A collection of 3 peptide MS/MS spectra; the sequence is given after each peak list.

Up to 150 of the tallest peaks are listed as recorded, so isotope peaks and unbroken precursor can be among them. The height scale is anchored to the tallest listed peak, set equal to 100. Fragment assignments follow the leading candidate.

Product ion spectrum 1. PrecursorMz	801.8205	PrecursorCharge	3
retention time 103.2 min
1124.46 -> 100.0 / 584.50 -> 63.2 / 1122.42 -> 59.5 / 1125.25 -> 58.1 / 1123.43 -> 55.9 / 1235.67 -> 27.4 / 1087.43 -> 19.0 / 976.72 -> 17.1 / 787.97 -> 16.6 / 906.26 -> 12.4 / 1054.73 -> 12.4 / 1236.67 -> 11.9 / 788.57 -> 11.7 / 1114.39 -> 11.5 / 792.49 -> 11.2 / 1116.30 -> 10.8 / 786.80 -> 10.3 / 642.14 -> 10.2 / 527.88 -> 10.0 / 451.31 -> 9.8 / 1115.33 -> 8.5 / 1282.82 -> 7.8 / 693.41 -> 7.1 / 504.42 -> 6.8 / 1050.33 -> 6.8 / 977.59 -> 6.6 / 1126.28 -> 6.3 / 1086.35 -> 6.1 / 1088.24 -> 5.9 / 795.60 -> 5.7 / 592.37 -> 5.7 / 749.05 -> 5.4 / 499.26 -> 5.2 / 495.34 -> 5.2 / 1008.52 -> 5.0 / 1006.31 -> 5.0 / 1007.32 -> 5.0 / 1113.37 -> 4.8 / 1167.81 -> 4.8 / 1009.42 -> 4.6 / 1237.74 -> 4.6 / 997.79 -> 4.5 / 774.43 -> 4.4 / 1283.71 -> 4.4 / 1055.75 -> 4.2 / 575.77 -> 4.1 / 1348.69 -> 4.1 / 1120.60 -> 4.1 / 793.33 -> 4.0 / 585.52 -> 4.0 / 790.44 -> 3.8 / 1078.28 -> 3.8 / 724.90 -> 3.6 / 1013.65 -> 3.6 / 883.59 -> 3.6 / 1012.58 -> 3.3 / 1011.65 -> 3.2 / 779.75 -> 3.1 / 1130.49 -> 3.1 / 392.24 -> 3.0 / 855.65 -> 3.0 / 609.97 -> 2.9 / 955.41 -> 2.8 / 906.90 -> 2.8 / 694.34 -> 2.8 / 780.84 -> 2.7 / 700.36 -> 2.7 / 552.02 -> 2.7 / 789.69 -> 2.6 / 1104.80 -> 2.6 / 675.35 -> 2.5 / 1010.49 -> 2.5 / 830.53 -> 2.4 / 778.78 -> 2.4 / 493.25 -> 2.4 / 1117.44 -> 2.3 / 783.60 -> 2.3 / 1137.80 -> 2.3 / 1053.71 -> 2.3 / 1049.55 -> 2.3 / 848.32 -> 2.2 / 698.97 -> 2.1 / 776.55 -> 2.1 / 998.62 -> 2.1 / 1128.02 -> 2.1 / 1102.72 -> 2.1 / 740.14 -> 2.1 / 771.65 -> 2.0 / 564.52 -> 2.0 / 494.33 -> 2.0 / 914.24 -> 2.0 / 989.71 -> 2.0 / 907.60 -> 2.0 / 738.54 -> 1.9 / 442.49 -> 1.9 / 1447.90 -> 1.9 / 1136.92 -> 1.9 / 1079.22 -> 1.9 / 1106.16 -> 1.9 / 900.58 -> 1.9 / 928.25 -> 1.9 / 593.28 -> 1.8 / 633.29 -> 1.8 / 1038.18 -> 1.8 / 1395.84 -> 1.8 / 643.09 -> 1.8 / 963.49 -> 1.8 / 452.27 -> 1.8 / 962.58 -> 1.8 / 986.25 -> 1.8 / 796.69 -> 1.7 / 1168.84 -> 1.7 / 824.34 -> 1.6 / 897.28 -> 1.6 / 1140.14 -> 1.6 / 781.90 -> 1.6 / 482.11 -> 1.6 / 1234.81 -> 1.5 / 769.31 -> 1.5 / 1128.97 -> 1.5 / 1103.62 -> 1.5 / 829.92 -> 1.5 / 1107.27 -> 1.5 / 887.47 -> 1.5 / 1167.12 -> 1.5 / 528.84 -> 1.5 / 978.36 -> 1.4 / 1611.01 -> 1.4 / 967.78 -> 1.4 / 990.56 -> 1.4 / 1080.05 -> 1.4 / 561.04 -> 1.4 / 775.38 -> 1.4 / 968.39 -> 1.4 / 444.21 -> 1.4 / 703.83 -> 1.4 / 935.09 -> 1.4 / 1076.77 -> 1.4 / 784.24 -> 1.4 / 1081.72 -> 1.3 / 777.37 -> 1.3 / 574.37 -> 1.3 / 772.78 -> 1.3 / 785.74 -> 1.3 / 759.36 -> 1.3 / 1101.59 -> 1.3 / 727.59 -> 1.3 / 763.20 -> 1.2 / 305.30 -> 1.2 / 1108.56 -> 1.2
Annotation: y1 +K(tmtpro) at 451.31, y2 +K(tmtpro) at 883.59, y4 +GN at 1054.73, y4 2+ at 527.88, y5 +L at 1167.81, y5 2+ at 584.50, y6 +D at 1282.82, y6 2+ at 642.14, y8 2+ +TI at 749.05, y10 2+ +VN at 855.65, y11 2+ +T at 906.26, b1 +(tmtpro)-S at 392.24, b2 +T at 493.25, b3 +V at 592.37, b4 +T at 693.41, b5 +V at 792.49, b7 2+ +NT at 504.42, b8 +I at 1120.60, b9 +D at 1235.67, b10 +L at 1348.69, b13 2+ +GNK(tmtpro) at 976.72, b5-H2O at 774.43, y1 isotope at 452.27, b3 isotope at 593.28, b4 isotope at 694.34, b5-H2O isotope at 775.38, b5 isotope at 793.33, y4 isotope at 1055.75, y5 isotope at 1168.84, b9 isotope at 1236.67, y6 isotope at 1283.71
Top hit: (tmtpro)-STVTVNTIDLGNK(tmtpro)K(tmtpro) picked at isotope +1 - firm
Calculated mass: 2401.4362 Da
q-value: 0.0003
Observed mass: 2402.440 Da (M+1 peak)

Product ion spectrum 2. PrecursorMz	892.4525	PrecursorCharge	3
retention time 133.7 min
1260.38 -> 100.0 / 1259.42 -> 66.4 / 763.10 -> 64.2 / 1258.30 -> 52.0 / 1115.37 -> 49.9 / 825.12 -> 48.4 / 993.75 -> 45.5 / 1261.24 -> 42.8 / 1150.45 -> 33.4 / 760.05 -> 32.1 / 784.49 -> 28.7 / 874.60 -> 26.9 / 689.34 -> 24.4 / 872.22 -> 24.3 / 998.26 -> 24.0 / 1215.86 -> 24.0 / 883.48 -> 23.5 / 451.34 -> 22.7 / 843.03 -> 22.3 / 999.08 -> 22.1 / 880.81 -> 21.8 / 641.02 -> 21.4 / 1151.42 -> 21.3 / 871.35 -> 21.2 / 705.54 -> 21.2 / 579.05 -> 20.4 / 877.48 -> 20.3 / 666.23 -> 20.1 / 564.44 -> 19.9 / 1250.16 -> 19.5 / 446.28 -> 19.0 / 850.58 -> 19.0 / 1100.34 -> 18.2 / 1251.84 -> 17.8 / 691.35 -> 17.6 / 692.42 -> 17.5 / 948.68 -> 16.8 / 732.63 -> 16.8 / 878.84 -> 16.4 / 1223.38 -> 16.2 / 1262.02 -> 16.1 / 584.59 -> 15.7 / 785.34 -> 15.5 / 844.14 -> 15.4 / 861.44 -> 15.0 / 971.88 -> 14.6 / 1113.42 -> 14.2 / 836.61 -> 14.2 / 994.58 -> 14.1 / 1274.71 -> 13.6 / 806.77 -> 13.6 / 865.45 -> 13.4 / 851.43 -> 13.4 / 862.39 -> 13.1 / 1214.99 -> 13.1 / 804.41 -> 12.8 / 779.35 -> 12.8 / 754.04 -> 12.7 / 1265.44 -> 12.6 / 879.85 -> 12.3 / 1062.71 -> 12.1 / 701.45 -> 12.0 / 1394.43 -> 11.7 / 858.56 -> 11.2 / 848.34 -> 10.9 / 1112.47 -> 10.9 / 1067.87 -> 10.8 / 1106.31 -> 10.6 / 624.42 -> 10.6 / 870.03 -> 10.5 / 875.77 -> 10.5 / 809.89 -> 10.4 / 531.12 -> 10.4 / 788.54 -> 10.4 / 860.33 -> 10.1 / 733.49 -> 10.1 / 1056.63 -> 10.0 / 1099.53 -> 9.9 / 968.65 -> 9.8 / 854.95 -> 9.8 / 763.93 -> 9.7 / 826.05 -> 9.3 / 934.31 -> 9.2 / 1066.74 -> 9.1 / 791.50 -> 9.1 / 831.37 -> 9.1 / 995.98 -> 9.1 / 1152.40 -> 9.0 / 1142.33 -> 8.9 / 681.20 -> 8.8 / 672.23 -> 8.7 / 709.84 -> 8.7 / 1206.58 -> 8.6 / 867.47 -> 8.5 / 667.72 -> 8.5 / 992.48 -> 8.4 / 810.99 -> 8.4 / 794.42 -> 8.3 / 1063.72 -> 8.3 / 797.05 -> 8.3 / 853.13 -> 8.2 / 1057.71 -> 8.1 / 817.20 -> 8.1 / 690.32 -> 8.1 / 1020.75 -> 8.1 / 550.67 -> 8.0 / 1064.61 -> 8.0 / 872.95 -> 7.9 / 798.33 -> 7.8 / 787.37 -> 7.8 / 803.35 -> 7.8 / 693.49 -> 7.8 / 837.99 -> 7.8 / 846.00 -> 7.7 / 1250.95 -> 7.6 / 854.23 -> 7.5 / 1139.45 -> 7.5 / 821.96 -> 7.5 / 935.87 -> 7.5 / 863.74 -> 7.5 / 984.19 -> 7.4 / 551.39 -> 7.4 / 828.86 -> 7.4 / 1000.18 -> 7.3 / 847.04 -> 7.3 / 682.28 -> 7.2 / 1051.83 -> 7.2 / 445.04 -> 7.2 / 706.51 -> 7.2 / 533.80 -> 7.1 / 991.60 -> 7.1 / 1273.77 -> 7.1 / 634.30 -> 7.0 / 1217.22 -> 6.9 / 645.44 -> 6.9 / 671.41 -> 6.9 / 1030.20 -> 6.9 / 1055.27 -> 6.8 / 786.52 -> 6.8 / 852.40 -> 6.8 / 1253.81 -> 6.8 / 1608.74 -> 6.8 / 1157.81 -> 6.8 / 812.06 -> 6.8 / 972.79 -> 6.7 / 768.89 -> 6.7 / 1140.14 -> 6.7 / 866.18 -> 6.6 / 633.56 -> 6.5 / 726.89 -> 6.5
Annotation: y4 at 446.28, y6 +QD at 689.34, y7 +D at 804.41, y9 +C(cam)W at 1150.45, y10 +D at 1265.44, y11 +E at 1394.43, y13 +TI at 1608.74, b4 at 1066.74, b4 2+ at 533.80, b5 2+ +T at 584.59, b6 2+ +I at 641.02, b7 2+ +E at 705.54, b8 2+ +D at 763.10, b9 2+ +C(cam) at 843.03, b11 2+ +WD at 993.75, b13 2+ +QD at 1115.37, b15 2+ +AE at 1214.99, y6-H2O at 671.41, y7-NH3 at 787.37, y6 isotope at 690.32, y9 isotope at 1151.42
Top hit: (tmtpro)-SLK(tmtpro)ETIEDC(cam)WDQDAEAR picked at isotope +1 - firm
Calculated mass: 2673.3201 Da
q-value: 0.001
Observed mass: 2674.336 Da (M+1 peak)

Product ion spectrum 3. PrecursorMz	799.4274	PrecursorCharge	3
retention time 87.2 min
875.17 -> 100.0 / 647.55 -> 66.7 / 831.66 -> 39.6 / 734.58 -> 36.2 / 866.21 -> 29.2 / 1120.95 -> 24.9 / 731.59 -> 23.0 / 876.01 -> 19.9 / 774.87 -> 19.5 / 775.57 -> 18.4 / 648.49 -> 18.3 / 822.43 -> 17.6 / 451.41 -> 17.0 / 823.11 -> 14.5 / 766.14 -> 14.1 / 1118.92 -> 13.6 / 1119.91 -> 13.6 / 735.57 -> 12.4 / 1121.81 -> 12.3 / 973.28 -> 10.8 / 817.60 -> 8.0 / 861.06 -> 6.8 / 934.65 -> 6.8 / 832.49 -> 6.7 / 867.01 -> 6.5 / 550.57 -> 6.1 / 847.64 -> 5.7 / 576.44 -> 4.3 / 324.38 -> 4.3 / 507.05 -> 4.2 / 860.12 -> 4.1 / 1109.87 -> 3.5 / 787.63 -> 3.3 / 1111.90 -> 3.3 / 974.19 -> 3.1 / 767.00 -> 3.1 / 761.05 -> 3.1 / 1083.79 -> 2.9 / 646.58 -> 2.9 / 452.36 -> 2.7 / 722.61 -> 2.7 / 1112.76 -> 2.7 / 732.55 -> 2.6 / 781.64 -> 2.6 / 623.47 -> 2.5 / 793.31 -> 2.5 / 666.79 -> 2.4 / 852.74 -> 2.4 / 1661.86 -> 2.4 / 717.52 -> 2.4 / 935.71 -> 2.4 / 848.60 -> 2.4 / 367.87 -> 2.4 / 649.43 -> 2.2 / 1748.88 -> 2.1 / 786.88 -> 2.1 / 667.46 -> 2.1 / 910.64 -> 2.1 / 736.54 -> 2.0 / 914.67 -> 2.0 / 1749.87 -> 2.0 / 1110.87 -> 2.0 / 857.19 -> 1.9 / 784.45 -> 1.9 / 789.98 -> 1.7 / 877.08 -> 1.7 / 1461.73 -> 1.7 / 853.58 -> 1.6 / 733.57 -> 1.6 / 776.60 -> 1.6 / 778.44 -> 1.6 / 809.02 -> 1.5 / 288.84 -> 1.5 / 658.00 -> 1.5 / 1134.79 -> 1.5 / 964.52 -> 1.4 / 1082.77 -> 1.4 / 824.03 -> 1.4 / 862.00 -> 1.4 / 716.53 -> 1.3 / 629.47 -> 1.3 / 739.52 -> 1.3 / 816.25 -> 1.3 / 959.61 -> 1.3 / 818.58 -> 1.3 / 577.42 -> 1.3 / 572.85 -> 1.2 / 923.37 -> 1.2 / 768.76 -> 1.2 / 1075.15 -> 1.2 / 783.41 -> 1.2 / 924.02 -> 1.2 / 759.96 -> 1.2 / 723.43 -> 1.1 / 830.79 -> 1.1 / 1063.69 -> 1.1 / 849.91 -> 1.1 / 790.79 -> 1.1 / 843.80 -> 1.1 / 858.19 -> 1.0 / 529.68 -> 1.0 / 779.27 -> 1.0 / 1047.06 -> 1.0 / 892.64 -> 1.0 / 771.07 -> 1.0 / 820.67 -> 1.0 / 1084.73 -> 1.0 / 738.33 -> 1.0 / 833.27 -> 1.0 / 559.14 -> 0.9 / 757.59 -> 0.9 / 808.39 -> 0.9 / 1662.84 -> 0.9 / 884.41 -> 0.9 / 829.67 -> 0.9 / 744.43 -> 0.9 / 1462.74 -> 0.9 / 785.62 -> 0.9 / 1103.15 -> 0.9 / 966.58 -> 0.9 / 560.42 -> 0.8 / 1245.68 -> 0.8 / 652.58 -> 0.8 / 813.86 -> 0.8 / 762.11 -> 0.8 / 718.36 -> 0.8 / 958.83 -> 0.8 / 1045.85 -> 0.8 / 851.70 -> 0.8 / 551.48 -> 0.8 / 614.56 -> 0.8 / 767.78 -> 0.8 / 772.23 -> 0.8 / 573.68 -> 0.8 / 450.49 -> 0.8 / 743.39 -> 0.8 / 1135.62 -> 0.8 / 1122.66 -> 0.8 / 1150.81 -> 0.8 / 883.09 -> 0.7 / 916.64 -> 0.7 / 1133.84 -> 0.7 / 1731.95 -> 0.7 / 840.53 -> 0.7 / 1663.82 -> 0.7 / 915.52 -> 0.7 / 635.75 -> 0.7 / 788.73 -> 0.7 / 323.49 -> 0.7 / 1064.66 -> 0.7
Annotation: y1 +K(tmtpro) at 451.41, y2 +V at 550.57, y3 +P at 647.55, y3 2+ at 324.38, y4 +S at 734.58, y4 2+ at 367.87, y5 +L at 847.64, y6 +S at 934.65, y14 2+ at 910.64, b2 +(tmtpro)-RD at 576.44, b8 2+ at 623.47, b9 2+ +S at 666.79, b10 2+ +E at 731.59, b11 2+ +S at 774.87, b12 +L at 1661.86, b12 2+ at 831.66, b13 +S at 1748.88, b13 2+ at 875.17, b15 2+ +PV at 973.28, y4-NH3 at 717.52, b11-H2O 2+ at 766.14, b13-H2O 2+ at 866.21, b4-H2O or b12-H2O 2+ at 822.43, precursor-H2O 3+ at 793.31, y1 isotope at 452.36, y2 isotope at 551.48, b2 isotope at 577.42, y3 isotope at 648.49, y4-NH3 isotope at 718.36, y4 isotope at 735.57, y5 isotope at 848.60, y6 isotope at 935.71, b12 isotope at 1662.84, b13 isotope at 1749.87
Top hit: (tmtpro)-RDYTGC(cam)STSESLSPVK(tmtpro) picked at isotope +1 - firm
Calculated mass: 2394.2346 Da
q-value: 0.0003
Observed mass: 2395.260 Da (M+1 peak)

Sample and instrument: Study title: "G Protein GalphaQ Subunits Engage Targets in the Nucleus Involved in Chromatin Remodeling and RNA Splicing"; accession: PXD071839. Origin (species): Homo sapiens. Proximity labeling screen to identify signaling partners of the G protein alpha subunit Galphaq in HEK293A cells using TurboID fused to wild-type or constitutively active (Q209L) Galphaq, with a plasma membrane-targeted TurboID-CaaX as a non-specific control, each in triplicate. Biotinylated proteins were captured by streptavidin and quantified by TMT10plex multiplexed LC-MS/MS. Conditions of this sample: strain: HEK293A; material: cells; extract: streptavidin pulldown of biotinylated proteins; multiplexed conditions: Galphaq(Q209L)-TurboID, Galphaq(wild type)-TurboID, TurboID-CaaX control. The digesting enzyme was trypsin. Instrument: Orbitrap Fusion, CID. Fragment tolerance: 0.5 m/z.